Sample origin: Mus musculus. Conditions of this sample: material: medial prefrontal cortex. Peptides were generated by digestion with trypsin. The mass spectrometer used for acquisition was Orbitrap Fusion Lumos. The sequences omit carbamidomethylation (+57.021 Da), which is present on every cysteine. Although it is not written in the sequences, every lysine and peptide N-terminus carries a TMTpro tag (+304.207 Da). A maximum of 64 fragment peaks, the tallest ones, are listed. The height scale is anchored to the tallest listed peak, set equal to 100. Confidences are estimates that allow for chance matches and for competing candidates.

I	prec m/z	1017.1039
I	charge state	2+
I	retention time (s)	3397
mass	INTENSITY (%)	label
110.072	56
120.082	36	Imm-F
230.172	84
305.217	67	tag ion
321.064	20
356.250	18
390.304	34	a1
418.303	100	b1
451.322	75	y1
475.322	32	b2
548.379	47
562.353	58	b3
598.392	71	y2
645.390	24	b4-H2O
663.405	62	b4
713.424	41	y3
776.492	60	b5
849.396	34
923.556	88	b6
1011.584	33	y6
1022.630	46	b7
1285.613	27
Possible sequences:
1. LGSTIFVANLDFK (0.99)
Modified residues: only the fixed ones
Formula: C83[13C]14H155N17[15N]4O25
Explained intensity: 74%
Bonds covered: 10 of 12
Protein match: Myelin expression factor 2 (Myef2, Q8C854)
Organism: Mus musculus